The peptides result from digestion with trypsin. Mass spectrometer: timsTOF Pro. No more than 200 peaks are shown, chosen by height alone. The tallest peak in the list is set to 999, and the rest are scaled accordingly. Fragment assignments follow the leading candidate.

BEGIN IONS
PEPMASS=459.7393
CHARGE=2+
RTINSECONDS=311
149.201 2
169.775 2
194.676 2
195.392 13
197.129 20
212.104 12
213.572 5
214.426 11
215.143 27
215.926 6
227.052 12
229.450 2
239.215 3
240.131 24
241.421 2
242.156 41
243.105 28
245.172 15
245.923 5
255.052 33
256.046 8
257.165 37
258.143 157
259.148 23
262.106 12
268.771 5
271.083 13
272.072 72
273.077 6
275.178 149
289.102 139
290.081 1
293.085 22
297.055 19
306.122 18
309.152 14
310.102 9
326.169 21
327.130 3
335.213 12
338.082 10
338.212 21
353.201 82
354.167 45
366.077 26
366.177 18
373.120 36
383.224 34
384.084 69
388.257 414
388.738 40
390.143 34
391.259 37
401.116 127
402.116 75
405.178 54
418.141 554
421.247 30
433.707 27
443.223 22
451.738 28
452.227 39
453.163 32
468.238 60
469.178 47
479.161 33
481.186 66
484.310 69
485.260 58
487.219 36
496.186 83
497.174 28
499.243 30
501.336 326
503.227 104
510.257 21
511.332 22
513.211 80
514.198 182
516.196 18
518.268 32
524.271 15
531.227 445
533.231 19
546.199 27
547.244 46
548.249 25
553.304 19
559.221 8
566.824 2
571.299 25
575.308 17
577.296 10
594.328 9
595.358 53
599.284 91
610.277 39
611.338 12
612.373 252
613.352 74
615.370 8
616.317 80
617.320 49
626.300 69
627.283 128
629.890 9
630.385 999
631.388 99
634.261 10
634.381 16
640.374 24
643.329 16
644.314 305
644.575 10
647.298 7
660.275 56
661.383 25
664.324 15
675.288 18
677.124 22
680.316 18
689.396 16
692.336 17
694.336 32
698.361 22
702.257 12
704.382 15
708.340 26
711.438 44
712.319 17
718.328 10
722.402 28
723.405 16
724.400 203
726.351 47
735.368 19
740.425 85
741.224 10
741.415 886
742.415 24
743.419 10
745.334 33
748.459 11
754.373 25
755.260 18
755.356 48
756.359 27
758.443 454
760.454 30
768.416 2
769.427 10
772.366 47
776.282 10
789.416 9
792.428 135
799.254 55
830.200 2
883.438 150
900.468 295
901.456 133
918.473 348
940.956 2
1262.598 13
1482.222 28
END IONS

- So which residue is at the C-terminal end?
  Lysine, written K.

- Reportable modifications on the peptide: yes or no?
  Yes. Reportable: carbamidomethylation on C1.

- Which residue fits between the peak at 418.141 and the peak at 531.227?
  They sit 113.086 apart, and that matches leucine or isoleucine (L/I) (residue mass 113.084).

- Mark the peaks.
  275.18 is y2 +QK, 388.26 is y3 +L, 501.34 is y4 +I, 630.39 is y5 +E, 758.44 is y6 +Q, 289.10 is b2 +C[Carbamidomethyl]Q, 418.14 is b3 +E, 531.23 is b4 +I, 644.31 is b5 +L, 772.37 is b6 +Q, 258.14 is y2-NH3, 484.31 is y4-NH3, 612.37 is y5-H2O, 613.35 is y5-NH3, 740.43 is y6-H2O, 741.42 is y6-NH3, 271.08 is b2-H2O, 272.07 is b2-NH3, 401.12 is b3-NH3, 513.21 is b4-H2O, 514.20 is b4-NH3, 626.30 is b5-H2O, 627.28 is b5-NH3, 755.36 is b6-NH3, 390.14 is a3, 503.23 is a4, 616.32 is a5, 918.47 is parent, 259.15 is y2-NH3 isotope, 273.08 is b2-NH3 isotope, 402.12 is b3-NH3 isotope, 617.32 is a5 isotope, 631.39 is y5 isotope, 742.42 is y6-NH3 isotope, 743.42 is y6-NH3 2nd isotope, 756.36 is b6-NH3 isotope

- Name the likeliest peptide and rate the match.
  1) C[Carbamidomethyl]QEILQK | confident

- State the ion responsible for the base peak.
  At m/z 630.385: y5, corresponding to the last 5 residues (EILQK), charge 1+.

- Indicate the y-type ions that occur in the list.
  y2, y3, y4, y5 and y6.